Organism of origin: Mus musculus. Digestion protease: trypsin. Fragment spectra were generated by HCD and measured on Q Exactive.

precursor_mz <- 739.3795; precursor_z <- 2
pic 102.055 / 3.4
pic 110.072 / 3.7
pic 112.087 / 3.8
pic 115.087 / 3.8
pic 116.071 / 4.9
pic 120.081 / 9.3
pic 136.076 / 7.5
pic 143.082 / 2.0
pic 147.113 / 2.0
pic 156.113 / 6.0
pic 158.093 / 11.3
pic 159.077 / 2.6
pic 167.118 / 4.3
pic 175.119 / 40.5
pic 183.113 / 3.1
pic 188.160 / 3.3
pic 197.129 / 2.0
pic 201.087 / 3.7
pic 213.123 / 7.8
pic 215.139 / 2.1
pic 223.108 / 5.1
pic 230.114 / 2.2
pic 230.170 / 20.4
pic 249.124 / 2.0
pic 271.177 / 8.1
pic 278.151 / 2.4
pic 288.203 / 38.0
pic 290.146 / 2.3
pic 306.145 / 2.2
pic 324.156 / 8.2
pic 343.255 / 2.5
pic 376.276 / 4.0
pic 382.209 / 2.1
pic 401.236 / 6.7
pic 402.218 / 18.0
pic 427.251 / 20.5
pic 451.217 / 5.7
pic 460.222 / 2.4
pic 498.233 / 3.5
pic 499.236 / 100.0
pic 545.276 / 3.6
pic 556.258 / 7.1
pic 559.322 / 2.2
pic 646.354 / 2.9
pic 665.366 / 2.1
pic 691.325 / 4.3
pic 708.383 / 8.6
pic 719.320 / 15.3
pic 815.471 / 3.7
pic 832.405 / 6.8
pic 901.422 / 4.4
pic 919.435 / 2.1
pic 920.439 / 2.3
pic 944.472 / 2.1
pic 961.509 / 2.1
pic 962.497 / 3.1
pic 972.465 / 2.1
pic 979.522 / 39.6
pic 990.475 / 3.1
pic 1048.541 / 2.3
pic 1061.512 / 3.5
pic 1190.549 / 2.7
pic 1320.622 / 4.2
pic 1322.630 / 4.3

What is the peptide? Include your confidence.
(tmt)-DGN(-nh3)GYISAAELR (strong)

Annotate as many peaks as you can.
* 102.055 = E immonium
* 112.087 = R-NH3 immonium
* 115.087 = internal-AA-CO
* 136.076 = Y immonium
* 143.082 = internal-AA
* 158.093 = y(1)-NH3
* 159.077 = internal-SA
* 175.119 = y(1)
* 201.087 = internal-AE
* 230.114 = internal-SAA
* 230.170 = intact tag
* 271.177 = y(2)-NH3
* 288.203 = y(2)
* 402.218 = b(2)
* 499.236 = b(3)
* 556.258 = b(4)
* 559.322 = y(5)
* 646.354 = y(6)
* 691.325 = a(5)
* 719.320 = b(5)
* 832.405 = b(6)
* 901.422 = b(7)-H2O
* 919.435 = b(7)
* 920.439 = b(7) 13C
* 961.509 = y(9)-H2O
* 962.497 = y(9)-NH3
* 972.465 = b(8)-H2O
* 979.522 = y(9)
* 990.475 = b(8)
* 1061.512 = b(9)
* 1190.549 = b(10)

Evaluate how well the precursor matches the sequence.
+2.2 ppm, based on a calculated m/z of 739.3779.

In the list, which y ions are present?
y1, y2, y5, y6 and y9.

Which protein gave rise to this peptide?
Calmodulin-1 (Calm1, P0DP26), residues 96 to 107 (shared; other genes: 1).

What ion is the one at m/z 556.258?
Peak at m/z 556.258, assigned b(4): the first 4 residues (DGNG), charge 1+.